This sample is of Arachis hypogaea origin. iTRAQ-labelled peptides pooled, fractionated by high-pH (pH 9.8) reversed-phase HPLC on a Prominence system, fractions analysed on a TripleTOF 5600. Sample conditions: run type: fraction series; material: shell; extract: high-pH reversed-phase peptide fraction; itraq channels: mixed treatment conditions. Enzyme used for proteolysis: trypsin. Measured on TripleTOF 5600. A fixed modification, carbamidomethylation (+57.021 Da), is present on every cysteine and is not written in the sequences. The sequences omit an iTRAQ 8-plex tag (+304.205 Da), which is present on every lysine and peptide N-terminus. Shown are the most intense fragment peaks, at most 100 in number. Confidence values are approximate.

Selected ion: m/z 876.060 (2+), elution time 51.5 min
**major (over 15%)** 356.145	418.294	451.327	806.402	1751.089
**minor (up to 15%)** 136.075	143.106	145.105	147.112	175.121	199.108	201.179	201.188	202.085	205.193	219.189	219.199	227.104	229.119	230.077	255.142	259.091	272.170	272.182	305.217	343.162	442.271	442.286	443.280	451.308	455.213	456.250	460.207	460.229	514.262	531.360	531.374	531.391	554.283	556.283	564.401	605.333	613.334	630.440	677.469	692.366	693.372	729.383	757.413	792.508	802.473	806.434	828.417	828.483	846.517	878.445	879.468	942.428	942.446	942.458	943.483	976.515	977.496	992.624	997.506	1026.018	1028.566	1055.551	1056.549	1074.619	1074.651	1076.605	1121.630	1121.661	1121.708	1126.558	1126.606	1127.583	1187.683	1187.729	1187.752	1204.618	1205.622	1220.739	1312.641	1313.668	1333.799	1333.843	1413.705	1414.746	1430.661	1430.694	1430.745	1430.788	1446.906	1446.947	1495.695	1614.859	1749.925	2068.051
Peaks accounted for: 418.29 -> b1, 451.33 -> y1, 531.37 -> b2, 564.40 -> y2, 630.44 -> b3, 792.51 -> y4, 846.52 -> b5, 992.62 -> y6, 1074.65 -> b7, 1121.66 -> y7, 1187.73 -> b8, 1220.74 -> y8, 1333.84 -> y9
Top hit: ILVESIDLIK
Estimated probability: 0.90
Mods: only the fixed ones | Chemical formula: C67[13C]14H143N17[15N]2O22 | Calculated monoisotopic mass: 1750.1065 Da | Intensity explained: 15% | Precursor neutral mass: 1750.105 Da